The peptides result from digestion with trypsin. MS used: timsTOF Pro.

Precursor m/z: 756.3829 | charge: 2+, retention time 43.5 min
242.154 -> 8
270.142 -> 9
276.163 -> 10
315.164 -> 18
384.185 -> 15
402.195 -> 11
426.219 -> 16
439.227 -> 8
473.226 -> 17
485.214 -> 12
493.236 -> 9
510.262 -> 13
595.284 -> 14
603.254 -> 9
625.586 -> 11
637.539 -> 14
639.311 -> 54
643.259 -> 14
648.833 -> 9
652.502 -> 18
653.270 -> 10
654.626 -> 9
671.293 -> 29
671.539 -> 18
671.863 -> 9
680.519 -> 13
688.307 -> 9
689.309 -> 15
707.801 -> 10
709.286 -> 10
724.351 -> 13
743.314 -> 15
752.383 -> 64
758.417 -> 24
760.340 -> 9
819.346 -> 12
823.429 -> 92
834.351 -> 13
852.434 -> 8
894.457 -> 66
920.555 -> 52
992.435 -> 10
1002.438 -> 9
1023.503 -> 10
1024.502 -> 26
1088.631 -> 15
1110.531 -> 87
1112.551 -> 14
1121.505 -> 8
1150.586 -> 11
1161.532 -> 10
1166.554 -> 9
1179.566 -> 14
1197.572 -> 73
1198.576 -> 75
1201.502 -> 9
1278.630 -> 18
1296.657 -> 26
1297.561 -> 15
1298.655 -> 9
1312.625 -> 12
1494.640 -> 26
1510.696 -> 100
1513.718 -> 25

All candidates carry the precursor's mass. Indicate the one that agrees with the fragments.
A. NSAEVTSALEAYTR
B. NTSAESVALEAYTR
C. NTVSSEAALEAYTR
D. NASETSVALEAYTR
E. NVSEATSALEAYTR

C fits best.

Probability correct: 90%
Fragment matches: [(276.163, "y2"), (315.164, "b3"), (384.185, "b4-H2O"), (402.195, "b4"), (439.227, "y3"), (493.236, "y4-NH3"), (510.262, "y4"), (639.311, "y5"), (648.833, "y12^2"), (671.293, "b7-H2O"), (689.309, "b7"), (743.314, "b8-NH3"), (752.383, "y6"), (760.340, "b8"), (823.429, "y7"), (894.457, "y8"), (1023.503, "y9"), (1110.531, "y10"), (1179.566, "y11-H2O"), (1197.572, "y11"), (1198.576, "y11 13C"), (1278.630, "y12-H2O"), (1296.657, "y12")]